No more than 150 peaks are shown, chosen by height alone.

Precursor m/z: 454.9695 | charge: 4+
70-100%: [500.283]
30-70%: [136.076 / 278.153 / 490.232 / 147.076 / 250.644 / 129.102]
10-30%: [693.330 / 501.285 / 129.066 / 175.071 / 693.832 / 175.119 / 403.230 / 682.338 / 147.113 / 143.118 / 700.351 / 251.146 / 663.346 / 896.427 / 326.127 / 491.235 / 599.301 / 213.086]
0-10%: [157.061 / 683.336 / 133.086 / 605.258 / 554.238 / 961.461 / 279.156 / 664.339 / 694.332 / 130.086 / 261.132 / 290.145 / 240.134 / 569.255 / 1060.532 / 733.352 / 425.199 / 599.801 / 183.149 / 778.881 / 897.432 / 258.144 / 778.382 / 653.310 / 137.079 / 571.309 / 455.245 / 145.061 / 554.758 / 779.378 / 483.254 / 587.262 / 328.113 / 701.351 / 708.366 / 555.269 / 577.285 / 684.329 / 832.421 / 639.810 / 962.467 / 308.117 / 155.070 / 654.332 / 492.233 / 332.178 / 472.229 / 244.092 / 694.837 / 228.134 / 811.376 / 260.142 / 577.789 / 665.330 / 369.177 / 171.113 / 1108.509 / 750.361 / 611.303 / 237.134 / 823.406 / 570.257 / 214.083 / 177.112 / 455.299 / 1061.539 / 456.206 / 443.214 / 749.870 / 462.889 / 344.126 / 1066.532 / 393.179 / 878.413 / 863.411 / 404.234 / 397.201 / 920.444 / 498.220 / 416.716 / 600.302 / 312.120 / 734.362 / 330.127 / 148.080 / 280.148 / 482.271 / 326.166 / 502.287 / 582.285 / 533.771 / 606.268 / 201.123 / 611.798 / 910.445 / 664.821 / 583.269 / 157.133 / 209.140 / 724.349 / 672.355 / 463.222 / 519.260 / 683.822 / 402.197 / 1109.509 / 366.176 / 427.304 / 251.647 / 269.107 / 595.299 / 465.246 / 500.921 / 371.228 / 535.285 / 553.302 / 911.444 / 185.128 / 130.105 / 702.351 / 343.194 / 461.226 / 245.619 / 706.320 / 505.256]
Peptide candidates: {"SSSGIGMHVEVKDPDMK": "99%"}
Modified residues: none
Chemical formula: C75H125N21O27S2
Calculated monoisotopic mass: 1815.8495 Da
Precursor error: -0.3 ppm
Protein: GOLD domain-containing protein (NEZAVI_LOCUS8106, A0A9P0MPS8)
Position in protein: 62-78
Taxon: Nezara viridula
Measured neutral mass: 1815.849 Da
Order taken from the database: none
Fragment annotation: y1-H2O 129.102, y1-NH3 130.086, y1-H2O 13C 130.105, a2 147.076, y1 147.113, a2 13C 148.080, b2-H2O 157.061, b2 175.071, internal-GIG 228.134, internal-SGI-H2O 240.134, b3-H2O 244.092, y4(2+) 245.619, internal-SGI 258.144, y2-H2O 260.142, y2 278.153, y2 13C 279.156, internal-GMH 326.127, internal-DPD 328.113, internal-VKD 343.194, internal-PDM 344.126, internal-HVE 366.176, y3 393.179, y7(2+) 416.716, internal-GMHV 425.199, b13(3+) 443.214, internal-KDPD 456.206, internal-HVEV 465.246, y4 490.232, y4 13C 491.235, y14(3+) 519.260, y10(2+) 599.301, y10(2+) 13C 599.801, y10(2+) 13C2 600.302, y5 605.258, y11(2+) 664.821, y12-H2O(2+) 684.329, y12(2+) 693.330, y12(2+) 13C 693.832, y12(2+) 13C2 694.332, y12(2+) 13C3 694.837, y6 733.352, y6 13C 734.362, y13(2+) 749.870, y14(2+) 778.382, y14(2+) 13C 778.881, y14(2+) 13C2 779.378, y7 832.421, y8 961.461, y8 13C 962.467, y9 1060.532, y9 13C 1061.539

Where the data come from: The analysed material came from Nezara viridula. Recorded for this sample: material: salivary glands; sex and stage: mature female; extract: soluble protein extract, trypsin digest. The digest was prepared with trypsin. The instrument used was Q Exactive Plus.